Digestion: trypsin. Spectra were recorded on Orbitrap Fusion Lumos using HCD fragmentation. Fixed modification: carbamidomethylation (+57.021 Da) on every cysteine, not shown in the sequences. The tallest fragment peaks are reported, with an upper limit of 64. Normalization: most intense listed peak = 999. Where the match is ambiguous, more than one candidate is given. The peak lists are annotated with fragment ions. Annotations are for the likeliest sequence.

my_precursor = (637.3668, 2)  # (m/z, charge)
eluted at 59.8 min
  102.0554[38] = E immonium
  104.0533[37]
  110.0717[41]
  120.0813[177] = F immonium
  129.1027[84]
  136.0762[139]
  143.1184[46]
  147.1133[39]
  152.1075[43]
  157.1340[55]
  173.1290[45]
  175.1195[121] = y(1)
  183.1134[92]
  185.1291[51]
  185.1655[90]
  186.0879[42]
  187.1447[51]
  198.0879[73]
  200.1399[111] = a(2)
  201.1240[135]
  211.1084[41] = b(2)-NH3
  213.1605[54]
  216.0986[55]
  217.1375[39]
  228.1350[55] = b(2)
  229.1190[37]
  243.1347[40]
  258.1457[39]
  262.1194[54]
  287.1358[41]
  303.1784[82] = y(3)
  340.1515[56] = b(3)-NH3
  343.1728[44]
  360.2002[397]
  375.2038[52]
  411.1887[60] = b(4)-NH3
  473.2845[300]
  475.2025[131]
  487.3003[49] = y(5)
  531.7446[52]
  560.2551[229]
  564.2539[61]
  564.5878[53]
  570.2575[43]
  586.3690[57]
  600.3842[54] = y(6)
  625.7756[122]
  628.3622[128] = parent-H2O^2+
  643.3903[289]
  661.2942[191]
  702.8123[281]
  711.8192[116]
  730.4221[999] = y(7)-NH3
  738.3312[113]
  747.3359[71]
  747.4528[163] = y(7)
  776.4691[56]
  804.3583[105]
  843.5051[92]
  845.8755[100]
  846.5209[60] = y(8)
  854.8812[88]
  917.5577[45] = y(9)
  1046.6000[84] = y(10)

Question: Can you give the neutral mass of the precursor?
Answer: 1272.719 Da = 2 × (m/z − 1.00728).

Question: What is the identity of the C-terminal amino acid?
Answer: Arginine, symbol R.

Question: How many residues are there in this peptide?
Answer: 12 residues long.

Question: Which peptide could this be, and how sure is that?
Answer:
#1 QVEAVFLLAGAR [near certain]

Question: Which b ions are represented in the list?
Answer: b2.

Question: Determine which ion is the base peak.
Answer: That peak, m/z 730.4221, is y(7)-NH3: the last 7 residues (FLLAGAR), charge 1+ after loss of ammonia.

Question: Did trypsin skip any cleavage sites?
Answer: None present.